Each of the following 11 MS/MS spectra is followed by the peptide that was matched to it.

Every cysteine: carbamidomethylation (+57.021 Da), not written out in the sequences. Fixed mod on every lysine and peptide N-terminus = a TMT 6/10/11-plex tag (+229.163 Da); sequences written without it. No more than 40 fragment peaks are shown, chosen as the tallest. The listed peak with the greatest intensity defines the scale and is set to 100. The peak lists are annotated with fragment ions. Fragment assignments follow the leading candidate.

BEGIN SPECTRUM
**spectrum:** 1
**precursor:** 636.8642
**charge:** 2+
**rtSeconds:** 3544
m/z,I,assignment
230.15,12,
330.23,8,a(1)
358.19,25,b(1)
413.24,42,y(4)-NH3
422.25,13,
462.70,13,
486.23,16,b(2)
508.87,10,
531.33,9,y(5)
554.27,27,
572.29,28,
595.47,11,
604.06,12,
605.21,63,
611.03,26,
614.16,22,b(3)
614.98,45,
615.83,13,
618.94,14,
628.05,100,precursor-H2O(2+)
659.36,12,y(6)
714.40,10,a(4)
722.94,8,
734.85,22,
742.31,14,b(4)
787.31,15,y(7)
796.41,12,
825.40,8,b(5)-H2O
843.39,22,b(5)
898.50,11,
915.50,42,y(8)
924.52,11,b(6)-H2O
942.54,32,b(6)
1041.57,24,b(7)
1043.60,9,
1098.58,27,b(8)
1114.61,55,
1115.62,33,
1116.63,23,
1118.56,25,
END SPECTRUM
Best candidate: QQQQTVVGR [very strong]
Modified residues: only the fixed ones | Molecular formula: C50[13C]4H94N17[15N]O17 | Monoisotopic mass: 1271.7149 Da | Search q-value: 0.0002 | Protein: Receptor (chemosensory) transporter protein 4 (Rtp4, A0ABK0KWB4)

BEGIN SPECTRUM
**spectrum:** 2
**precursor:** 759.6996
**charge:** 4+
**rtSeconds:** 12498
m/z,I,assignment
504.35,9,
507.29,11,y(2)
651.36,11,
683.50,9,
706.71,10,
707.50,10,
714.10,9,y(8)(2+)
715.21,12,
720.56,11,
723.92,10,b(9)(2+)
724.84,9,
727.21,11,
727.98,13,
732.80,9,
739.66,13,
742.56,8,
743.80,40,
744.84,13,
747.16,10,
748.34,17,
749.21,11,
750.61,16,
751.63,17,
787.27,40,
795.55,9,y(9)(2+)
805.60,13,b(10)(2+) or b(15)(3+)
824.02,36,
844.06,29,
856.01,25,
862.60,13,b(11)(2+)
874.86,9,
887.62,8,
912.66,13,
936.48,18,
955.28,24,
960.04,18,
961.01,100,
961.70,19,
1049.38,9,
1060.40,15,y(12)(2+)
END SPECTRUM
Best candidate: AILNYIATKYNLYGKDMK [strong]
Modified residues: only the fixed ones | Molecular formula: C130[13C]16H235N27[15N]4O35S | Monoisotopic mass: 3034.7701 Da | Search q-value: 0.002

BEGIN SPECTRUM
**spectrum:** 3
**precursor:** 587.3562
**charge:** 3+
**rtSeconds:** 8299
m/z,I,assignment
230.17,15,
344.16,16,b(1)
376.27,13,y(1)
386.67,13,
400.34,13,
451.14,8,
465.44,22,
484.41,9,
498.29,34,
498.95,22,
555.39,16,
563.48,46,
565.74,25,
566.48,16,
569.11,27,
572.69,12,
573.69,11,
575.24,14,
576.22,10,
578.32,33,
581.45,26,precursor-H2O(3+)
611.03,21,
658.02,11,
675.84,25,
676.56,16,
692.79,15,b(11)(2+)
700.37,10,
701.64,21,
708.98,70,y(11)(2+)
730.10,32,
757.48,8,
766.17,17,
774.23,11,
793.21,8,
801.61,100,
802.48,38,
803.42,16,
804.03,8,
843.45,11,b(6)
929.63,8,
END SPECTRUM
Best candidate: NPFLAAVTANRK [strong]
Modified residues: only the fixed ones | Molecular formula: C74[13C]8H136N20[15N]2O20 | Monoisotopic mass: 1759.0510 Da | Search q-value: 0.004 | Protein: NADPH--cytochrome P450 reductase (Por, P00388)

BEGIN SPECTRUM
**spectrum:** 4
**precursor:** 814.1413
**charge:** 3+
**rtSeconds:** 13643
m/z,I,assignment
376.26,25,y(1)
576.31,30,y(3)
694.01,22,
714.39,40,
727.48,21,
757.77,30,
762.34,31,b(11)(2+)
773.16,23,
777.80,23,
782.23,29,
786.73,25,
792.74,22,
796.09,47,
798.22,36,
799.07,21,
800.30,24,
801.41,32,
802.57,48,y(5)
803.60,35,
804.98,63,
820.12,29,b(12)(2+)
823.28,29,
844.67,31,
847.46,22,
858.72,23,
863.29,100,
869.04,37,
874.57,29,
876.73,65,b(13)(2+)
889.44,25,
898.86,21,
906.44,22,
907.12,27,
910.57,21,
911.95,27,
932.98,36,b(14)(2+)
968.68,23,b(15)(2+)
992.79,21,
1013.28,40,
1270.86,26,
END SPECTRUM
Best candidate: RWLLLCNPGLADLIAEK [strong]
Modified residues: only the fixed ones | Molecular formula: C106[13C]8H188N26[15N]2O28S | Monoisotopic mass: 2439.4078 Da | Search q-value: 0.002 | Protein: Glycogen phosphorylase, liver form (Pygl, P09811)

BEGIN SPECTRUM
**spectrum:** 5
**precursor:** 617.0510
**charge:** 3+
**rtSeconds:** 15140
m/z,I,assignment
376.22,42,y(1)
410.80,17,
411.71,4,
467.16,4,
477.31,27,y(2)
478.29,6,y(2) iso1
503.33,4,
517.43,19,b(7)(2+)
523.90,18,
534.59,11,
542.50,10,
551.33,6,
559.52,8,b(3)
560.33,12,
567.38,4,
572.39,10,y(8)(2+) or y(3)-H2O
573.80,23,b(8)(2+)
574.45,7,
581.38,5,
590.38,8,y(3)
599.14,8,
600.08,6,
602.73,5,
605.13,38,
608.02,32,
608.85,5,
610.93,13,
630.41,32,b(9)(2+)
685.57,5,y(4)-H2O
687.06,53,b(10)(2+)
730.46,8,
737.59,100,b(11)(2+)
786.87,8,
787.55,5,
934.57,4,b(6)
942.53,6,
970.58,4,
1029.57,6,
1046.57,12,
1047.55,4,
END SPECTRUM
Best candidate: TLDFIDVLLLTK [very strong]
Modified residues: only the fixed ones | Molecular formula: C82[13C]8H151N15[15N]2O23 | Monoisotopic mass: 1848.1378 Da | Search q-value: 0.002

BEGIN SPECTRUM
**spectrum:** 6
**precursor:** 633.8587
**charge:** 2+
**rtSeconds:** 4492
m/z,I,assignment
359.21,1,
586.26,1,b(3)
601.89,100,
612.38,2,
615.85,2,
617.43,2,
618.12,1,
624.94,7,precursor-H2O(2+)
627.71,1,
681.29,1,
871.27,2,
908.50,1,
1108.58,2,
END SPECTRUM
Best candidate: EVQASM(ox)K [strong]
Modified residues: oxidation on M6 | Molecular formula: C48[13C]8H97N11[15N]2O17S | Monoisotopic mass: 1265.7055 Da | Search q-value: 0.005 | Protein: Cytoskeleton-associated protein 4 (Ckap4, D3ZH41)

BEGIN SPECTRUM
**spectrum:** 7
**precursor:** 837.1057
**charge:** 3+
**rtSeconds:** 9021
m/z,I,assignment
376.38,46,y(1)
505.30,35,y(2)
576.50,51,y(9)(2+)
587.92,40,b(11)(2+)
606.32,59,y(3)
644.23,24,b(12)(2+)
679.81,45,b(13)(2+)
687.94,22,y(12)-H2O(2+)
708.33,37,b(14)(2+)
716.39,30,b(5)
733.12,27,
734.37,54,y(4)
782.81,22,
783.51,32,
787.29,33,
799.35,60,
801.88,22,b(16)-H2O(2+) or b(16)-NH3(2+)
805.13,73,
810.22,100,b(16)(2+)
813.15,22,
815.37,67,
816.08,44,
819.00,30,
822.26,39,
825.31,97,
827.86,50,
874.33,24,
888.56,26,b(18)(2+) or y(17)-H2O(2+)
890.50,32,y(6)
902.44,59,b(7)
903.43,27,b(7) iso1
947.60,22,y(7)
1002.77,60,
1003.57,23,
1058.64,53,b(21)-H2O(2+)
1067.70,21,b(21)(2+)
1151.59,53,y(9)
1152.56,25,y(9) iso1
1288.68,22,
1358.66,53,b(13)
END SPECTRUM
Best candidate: SVWGGSVGSAGLAGM(ox)GGVQTEK [strong]
Modified residues: oxidation on M15 | Molecular formula: C102[13C]8H179N27[15N]2O35S | Monoisotopic mass: 2508.3048 Da | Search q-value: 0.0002 | Protein: Keratin, type I cytoskeletal 18 (Krt18, Q5BJY9)

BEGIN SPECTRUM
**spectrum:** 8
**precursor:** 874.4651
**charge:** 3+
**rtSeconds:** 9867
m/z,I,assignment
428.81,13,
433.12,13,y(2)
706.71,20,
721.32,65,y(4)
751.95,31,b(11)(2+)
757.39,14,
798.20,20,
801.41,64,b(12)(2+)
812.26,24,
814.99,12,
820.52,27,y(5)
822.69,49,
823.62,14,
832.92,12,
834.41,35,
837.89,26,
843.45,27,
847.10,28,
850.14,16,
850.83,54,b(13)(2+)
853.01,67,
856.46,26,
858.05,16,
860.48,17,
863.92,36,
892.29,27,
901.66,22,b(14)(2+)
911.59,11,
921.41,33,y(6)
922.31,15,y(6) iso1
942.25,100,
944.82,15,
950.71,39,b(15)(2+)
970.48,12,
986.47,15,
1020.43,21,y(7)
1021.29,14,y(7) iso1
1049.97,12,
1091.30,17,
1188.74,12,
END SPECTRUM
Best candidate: RPDFAVSGQWEVVTVCQGK [strong]
Modified residues: only the fixed ones | Molecular formula: C111[13C]8H187N29[15N]2O33S | Monoisotopic mass: 2620.3837 Da | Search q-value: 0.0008 | Protein: Flavin-containing monooxygenase 1 (Fmo1, P36365)

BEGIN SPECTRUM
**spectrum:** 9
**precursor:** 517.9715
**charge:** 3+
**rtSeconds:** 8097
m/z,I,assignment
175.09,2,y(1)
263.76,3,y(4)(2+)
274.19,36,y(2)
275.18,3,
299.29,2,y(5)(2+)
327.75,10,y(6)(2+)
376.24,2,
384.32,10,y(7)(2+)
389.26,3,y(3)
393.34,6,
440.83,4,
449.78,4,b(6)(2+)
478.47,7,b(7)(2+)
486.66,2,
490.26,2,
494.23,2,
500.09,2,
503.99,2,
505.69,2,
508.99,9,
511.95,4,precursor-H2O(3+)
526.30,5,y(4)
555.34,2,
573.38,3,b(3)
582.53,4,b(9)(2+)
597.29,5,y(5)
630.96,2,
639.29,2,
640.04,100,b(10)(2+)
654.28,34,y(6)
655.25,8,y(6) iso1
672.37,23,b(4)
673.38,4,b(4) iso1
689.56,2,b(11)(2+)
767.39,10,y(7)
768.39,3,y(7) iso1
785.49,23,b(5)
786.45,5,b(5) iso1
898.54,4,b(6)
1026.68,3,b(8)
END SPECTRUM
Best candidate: EITVILGAHDVR [very strong]
Modified residues: only the fixed ones | Molecular formula: C66[13C]4H119N18[15N]O20 | Monoisotopic mass: 1550.8983 Da | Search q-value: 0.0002 | Protein: Mast cell protease 2 (Mcpt2, P00770)

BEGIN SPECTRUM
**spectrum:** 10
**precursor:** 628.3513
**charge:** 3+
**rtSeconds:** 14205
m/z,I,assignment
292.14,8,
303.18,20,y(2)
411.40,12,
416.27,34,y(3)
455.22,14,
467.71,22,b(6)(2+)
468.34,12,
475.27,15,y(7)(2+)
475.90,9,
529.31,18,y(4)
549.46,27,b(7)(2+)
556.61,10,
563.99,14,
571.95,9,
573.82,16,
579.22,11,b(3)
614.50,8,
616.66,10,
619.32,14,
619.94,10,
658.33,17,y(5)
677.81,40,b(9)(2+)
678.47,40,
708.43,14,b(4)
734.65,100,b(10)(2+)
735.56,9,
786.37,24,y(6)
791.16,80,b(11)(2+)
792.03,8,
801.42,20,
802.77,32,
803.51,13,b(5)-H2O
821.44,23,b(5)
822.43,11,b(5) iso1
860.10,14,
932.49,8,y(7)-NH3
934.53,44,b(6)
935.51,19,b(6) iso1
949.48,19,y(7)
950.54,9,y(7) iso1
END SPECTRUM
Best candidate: TTFELIYQELLQR [very strong]
Modified residues: only the fixed ones | Molecular formula: C84[13C]4H140N19[15N]O25 | Monoisotopic mass: 1882.0403 Da | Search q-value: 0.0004 | Protein: Inter alpha-trypsin inhibitor, heavy chain 4 (Itih4, F7EYF5)

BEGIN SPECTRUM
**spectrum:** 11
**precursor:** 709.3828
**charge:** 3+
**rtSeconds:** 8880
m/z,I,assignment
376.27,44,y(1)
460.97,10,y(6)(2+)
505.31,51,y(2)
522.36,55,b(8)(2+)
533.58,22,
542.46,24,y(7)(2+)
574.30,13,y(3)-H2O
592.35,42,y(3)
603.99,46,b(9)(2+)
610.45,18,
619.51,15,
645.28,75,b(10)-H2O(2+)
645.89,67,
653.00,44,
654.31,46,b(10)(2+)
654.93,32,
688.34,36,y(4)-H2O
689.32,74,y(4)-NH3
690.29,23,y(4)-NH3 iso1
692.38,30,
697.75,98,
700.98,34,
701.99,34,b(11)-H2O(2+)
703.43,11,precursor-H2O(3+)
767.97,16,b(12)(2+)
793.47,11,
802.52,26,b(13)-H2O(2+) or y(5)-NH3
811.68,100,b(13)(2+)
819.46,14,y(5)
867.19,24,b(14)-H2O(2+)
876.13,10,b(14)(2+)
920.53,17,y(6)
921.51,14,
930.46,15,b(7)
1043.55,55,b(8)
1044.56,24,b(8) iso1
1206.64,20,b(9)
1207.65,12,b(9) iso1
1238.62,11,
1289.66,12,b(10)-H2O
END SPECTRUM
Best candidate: LQTEGDGIYTLNSEK [very strong]
Modified residues: only the fixed ones | Molecular formula: C87[13C]8H154N20[15N]2O32 | Monoisotopic mass: 2125.1309 Da | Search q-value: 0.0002 | Protein: Haptoglobin (Hp, P06866)

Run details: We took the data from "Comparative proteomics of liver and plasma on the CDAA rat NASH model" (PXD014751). Origin (species): Rattus norvegicus. The sample: strain: Han Wistar (RjHan:WI); time: 12 weeks on diet; diet: CDAA and CSAA animals mixed in one TMT plex. The proteins underwent trypsin digestion. Mass spectrometer: Orbitrap Fusion Lumos. Fragmentation method: CID. Fragments were measured at unit resolution, so match them within 0.5 m/z.